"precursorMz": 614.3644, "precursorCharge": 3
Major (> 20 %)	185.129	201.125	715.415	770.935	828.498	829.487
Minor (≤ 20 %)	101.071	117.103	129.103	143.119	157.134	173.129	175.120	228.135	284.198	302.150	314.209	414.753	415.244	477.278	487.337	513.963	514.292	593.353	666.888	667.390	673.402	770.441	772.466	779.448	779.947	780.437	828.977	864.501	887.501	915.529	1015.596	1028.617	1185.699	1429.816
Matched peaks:
175.120: y1 +R
487.337: y4 +ALK
673.402: y6 +GE
772.466: y7 +V
887.501: y8 +D
1015.596: y9 +K
1185.699: y11 +GL
593.353: y11++
666.888: y12++ +F
1429.816: y13 +P
715.415: y13++
779.448: y14++ +Q
828.977: y15++ +V
864.501: y16++ +A
185.129: b2 +LA
284.198: b3 +V
770.441: y14-H2O++
770.935: y14-NH3++
157.134: a2
228.135: VQ internal
302.150: PFG internal
101.071: Imm-Q
667.390: y12++ isotope
779.947: y14++ isotope
Candidates:
- LAVQPFGLKDVGEALKR, 99%
Modifications: none | Elemental formula: C84H141N23O23 | Theoretical neutral mass: 1840.0571 Da | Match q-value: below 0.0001 | From protein: Dihydropteroate synthase (DEACI_0549, A0A8S0Y1S9) | Protein positions: 99-115 | Protein's organism: Acididesulfobacillus acetoxydans | Order not fixed by the main ion series: G7-L8, G12-E13, A14-K16

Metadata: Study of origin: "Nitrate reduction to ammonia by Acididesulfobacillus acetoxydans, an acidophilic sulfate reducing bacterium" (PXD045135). Sample: Acididesulfobacillus acetoxydans. Sample details: strain: DSM 29876; material: cells; medium: anoxic basal medium with glycerol and yeast extract; time: mid-exponential phase; treatment: sulfate as electron acceptor (20 mM sulfate). The protease here was trypsin. MS instrument: Orbitrap Exploris 480 | fragmentation: HCD.